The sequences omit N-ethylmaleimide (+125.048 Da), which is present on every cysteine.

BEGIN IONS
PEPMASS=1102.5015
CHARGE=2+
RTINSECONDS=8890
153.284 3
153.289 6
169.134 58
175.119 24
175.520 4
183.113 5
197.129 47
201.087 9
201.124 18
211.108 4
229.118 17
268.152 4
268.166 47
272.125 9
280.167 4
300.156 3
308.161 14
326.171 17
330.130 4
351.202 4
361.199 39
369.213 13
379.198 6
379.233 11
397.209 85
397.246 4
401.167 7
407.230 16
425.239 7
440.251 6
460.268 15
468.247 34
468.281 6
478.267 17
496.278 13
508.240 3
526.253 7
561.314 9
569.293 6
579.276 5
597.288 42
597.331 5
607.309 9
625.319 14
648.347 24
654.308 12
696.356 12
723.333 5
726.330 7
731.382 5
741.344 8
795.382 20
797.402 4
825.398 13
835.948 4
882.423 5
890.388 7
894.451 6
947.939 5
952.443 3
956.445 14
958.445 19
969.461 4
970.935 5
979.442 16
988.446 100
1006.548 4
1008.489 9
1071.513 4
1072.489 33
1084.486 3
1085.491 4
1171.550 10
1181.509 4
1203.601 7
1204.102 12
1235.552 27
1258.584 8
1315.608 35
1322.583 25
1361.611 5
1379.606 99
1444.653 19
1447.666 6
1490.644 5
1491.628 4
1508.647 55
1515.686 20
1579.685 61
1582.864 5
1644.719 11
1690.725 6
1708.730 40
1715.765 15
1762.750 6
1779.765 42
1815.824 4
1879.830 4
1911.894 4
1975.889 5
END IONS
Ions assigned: {"175.119": "y1 +R", "361.199": "y2 +W", "460.268": "y3 +V", "561.314": "y4 +T", "648.347": "y5 +S", "795.382": "y6 +M(ox)", "958.445": "y7 +Y", "1072.489": "y8 +N", "1235.552": "y9 +Y", "1322.583": "y10 +S", "1379.606": "y11 +G", "1508.647": "y12 +E", "1579.685": "y13 +A", "1708.730": "y14 +E", "1779.765": "y15 +A", "890.388": "y15^2+", "1975.889": "y17 +PV", "988.446": "y17^2+", "229.118": "b2 +EV", "326.171": "b3 +P", "425.239": "b4 +V", "496.278": "b5 +A", "625.319": "b6 +E", "696.356": "b7 +A", "825.398": "b8 +E", "882.423": "b9 +G", "969.461": "b10 +S", "731.382": "y6-64", "894.451": "y7-64", "1008.489": "y8-64", "1171.550": "y9-64", "1258.584": "y10-64", "1315.608": "y11-64", "1444.653": "y12-64", "1490.644": "y12-18", "1491.628": "y12-17", "1515.686": "y13-64", "1644.719": "y14-64", "1690.725": "y14-18", "1715.765": "y15-64", "1762.750": "y15-17", "1911.894": "y17-64", "956.445": "y17-64^2+", "979.442": "y17-18^2+", "211.108": "b2-18", "308.161": "b3-18", "407.230": "b4-18", "478.267": "b5-18", "607.309": "b6-18", "201.124": "a2", "397.246": "a4", "468.281": "a5", "797.402": "a8", "169.134": "internal-VP-28", "197.129": "internal-VP", "201.087": "internal-AE", "268.166": "internal-PVA", "272.125": "internal-AEA", "300.156": "internal-VAE", "330.130": "internal-EAE", "397.209": "internal-PVAE", "401.167": "internal-AEAE", "468.247": "internal-PVAEA", "597.288": "internal-PVAEAE"}
Suggested sequence: EVPVAEAEGSYNYM(ox)STVWR - confident
Formula: C97H142N24O33S | Calculated monoisotopic mass: 2202.9892 Da | Error: -0.3 ppm | Matched intensity: 87% | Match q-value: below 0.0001 | Source protein: Leucine-rich PPR motif-containing protein, mitochondrial (bsf, Q9VJ86) | Location: 776-794 | Organism: Drosophila melanogaster | Measured neutral mass: 2202.988 Da

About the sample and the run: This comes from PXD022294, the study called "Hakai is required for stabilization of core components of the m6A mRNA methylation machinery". Organism of origin: Drosophila melanogaster. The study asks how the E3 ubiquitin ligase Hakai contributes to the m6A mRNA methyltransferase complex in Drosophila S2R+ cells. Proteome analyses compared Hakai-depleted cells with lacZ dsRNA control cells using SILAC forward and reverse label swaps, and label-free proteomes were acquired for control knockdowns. Sample details: strain: S2R+; material: cells; genotype: control knockdown (lacZ dsRNA). Proteolytic enzyme: trypsin. Instrument: Q Exactive Plus (fragmentation by HCD).